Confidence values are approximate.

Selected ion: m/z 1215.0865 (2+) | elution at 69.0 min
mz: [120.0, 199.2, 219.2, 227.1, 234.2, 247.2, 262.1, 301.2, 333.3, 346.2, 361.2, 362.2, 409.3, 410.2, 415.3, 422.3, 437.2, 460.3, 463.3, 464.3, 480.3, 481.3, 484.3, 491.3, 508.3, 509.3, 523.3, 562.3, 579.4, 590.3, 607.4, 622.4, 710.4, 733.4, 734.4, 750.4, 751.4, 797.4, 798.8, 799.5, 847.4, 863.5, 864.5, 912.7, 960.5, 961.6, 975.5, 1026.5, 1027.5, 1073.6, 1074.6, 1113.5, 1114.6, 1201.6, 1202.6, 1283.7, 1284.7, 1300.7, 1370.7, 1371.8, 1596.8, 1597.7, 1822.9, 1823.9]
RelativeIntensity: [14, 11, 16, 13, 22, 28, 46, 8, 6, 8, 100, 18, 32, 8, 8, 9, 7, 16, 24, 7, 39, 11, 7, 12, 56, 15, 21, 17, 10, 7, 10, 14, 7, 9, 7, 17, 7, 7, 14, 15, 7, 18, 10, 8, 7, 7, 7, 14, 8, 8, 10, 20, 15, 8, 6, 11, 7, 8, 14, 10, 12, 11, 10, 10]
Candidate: VFNFVPEPESGLSYLQVTC(cam)DK [almost certain, 99%]
PTMs: carbamidomethylation on C19; Theoretical neutral mass: 2428.1621 Da; Share of listed intensity explained: 68%; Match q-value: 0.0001; Source protein: Sodium/potassium-transporting ATPase subunit beta (A0A913XFG6); Organism: Exaiptasia diaphana
Identified fragments:
* 120.0 = immonium F
* 219.2 = a2
* 247.2 = b2
* 262.1 = y2
* 333.3 = a3
* 361.2 = b3
* 362.2 = b3 M+1
* 422.3 = y3
* 480.3 = a4
* 491.3 = b4-NH3
* 508.3 = b4
* 509.3 = b4 M+1
* 523.3 = y4
* 579.4 = a5
* 590.3 = b5-NH3
* 607.4 = b5
* 622.4 = y5
* 733.4 = y6-NH3
* 750.4 = y6
* 751.4 = y6 M+1
* 798.8 = y14^2+
* 863.5 = y7
* 864.5 = y7 M+1
* 961.6 = y17^2+
* 1026.5 = y8
* 1027.5 = y8 M+1
* 1113.5 = y9
* 1114.6 = y9 M+1
* 1283.7 = y11
* 1284.7 = y11 M+1
* 1370.7 = y12
* 1371.8 = y12 M+1
* 1596.8 = y14
* 1597.7 = y14 M+1
* 1822.9 = y16
* 1823.9 = y16 M+1

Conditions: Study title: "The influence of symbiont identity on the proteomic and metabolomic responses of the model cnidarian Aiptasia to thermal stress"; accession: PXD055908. Organism of origin: Exaiptasia diaphana. Digested with trypsin. Acquired on Orbitrap Fusion Lumos with HCD. Fragment masses are of low resolution, good to about 0.5 m/z.